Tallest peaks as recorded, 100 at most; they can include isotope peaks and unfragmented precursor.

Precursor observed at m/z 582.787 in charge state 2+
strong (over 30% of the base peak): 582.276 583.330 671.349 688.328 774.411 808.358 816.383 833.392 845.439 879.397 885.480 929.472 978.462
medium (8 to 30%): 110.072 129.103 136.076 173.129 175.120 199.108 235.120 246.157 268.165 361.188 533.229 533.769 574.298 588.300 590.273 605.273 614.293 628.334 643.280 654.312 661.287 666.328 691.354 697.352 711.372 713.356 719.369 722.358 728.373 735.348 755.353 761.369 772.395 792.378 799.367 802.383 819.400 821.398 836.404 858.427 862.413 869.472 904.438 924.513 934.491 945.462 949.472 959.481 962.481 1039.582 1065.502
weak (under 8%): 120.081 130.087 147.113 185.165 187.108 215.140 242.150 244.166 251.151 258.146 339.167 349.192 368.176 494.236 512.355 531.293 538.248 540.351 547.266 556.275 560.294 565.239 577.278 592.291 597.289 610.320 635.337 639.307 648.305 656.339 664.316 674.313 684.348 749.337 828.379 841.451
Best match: VSVAFQGDDAR
Probability: 99%
Modified residues: none; Elemental formula: C49H77N15O18; Monoisotopic mass: 1163.5571 Da; Bond coverage: 9 of 10; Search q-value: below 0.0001
Peak labels: y8 (879.397), y7 (808.358), b7-H2O (671.349), y9 (978.462), y6 (661.287), y5 (533.229), y10 (1065.502), y2 (246.157), y1 (175.120), y6-H2O (643.280), b3-H2O (268.165), y3 (361.188), internal-SVA (258.146), imm(F) (120.081), b2 (187.108)

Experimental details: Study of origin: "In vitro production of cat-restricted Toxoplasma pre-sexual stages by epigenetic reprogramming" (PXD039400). The study's record names Homo sapiens and Toxoplasma gondii RH. Sample details: strain: RH AP2XII-1 mAID / AP2XI-2 mAID; material: infected human foreskin fibroblast cells; genotype: AP2XII-1 and AP2XI-2 conditional double knockdown (auxin-inducible degron); treatment: indole-3-acetic acid (AP2 depletion); time: 48 h; medium: DMEM with 10% fetal bovine serum. enzyme=trypsin. Recorded on Q Exactive HF.